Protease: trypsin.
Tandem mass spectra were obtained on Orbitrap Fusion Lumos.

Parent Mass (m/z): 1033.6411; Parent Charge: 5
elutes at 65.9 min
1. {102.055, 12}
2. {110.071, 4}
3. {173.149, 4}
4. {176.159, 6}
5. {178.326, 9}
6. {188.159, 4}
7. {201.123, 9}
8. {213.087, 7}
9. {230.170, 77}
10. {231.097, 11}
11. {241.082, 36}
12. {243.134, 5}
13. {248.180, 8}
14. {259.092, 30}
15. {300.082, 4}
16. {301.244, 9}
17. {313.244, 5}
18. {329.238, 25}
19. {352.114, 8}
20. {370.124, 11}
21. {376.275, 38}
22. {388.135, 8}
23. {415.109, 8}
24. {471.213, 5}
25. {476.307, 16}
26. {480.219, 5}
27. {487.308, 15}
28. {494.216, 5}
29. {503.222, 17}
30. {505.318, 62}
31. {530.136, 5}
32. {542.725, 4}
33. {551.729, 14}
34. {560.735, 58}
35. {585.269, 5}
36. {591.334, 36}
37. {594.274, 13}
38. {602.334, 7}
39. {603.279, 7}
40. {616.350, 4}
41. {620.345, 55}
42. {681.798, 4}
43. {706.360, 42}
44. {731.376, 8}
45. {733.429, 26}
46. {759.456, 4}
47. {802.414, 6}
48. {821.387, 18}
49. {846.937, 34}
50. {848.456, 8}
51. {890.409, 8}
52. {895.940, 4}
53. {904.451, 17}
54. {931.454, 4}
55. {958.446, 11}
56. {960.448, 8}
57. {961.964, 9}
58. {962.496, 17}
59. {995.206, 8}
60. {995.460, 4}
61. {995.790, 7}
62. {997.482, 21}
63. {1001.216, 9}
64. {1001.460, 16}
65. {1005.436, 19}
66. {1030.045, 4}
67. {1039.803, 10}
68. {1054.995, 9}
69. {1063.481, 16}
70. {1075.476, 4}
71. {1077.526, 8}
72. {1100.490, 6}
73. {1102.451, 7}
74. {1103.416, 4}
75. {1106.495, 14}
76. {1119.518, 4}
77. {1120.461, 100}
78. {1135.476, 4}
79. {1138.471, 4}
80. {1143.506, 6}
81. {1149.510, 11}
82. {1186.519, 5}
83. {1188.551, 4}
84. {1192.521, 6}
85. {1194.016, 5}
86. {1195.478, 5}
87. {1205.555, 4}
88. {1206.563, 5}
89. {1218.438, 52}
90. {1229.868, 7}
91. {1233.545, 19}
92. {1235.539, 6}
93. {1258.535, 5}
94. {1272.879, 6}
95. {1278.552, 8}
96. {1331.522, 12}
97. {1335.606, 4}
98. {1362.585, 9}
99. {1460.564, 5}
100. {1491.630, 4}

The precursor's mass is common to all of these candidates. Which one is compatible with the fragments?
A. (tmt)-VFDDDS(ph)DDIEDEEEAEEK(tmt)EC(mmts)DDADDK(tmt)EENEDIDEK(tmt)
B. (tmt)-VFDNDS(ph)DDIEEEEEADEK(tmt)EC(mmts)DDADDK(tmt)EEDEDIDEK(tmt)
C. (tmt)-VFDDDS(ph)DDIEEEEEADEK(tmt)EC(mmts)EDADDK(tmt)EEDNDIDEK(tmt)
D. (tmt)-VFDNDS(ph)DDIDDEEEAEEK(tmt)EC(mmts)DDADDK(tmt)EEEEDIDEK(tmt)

C, peptide (tmt)-VFDDDS(ph)DDIEEEEEADEK(tmt)EC(mmts)EDADDK(tmt)EEDNDIDEK(tmt).

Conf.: 0.99
Identified fragments: y(1) = 376.275, y(2) = 505.318, y(3) = 620.345, y(4) = 733.429, y(5) = 848.456, y(6) = 962.496, y(7) = 1077.526, y(8) = 1206.563, y(9) = 1335.606, y(10)++ = 846.937, y(11)++ = 904.451, y(12)++ = 961.964, y(13)++ = 997.482, y(14)++ = 1054.995, y(15)++ = 1119.518, y(16)++ = 1194.016, y(17)++ = 1258.535, y(18)+++ = 958.446, y(19)+++ = 1001.460, y(20)+++ = 1039.803, y(21)+++ = 1063.481, y(22)+++ = 1106.495, y(23)+++ = 1149.510, y(24)+++ = 1192.521, y(25)+++ = 1235.539, y(26)+++ = 1278.552, b(1) = 329.238, b(2) = 476.307, b(3) = 591.334, b(4) = 706.360, b(5) = 821.387, b(7) = 1103.416, b(8) = 1218.438, b(9) = 1331.522, b(10) = 1460.564, y(2)-H2O = 487.308, y(3)-H2O = 602.334, y(8)-H2O = 1188.551, y(11)-NH3++ = 895.940, b(6)-H3PO4 = 890.409, b(7)-H3PO4 = 1005.436, b(8)-H3PO4 = 1120.461, b(9)-H3PO4 = 1233.545, b(10)-H3PO4 = 1362.585, b(11)-H3PO4 = 1491.630, a(1) = 301.244, precursor-H2O^5 = 1030.045, int EE-CO = 231.097, int EE-H2O = 241.082, int IE = 243.134, int EE = 259.092, int EEE-H2O = 370.124, int EEE = 388.135, int EK(tmt)E = 616.350, int DEK(tmt)E = 731.376, immonium E = 102.055, intact tag = 230.170